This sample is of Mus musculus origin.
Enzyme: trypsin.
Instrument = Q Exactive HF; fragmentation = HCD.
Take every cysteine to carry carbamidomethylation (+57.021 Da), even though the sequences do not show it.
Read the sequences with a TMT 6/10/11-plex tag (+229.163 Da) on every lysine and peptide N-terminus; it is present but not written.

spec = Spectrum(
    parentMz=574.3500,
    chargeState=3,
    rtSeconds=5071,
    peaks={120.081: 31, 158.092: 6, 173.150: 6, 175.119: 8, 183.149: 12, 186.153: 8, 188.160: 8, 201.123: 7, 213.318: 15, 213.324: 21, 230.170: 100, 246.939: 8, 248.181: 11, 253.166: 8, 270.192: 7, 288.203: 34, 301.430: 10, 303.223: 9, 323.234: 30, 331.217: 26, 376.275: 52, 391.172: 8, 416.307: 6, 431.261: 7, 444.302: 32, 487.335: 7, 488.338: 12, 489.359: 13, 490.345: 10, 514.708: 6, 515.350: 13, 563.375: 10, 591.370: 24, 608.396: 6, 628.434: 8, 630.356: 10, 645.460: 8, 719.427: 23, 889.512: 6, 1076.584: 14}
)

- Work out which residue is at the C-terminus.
  K (lysine).

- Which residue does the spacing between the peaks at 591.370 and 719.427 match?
  A gap of 128.057 fits glutamine (Q), residue mass 128.059.

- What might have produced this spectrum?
    TLFQLEDLRK [very strong]

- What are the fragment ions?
  120.08,imm(F)
230.17,whole tag
270.19,internal LR
303.22,a1
323.23,y3(2+)
331.22,b1
376.28,y1
416.31,a2
444.30,b2
515.35,y2-NH3
563.38,a3
591.37,b3
628.43,y3-NH3
645.46,y3
719.43,b4
1076.58,b7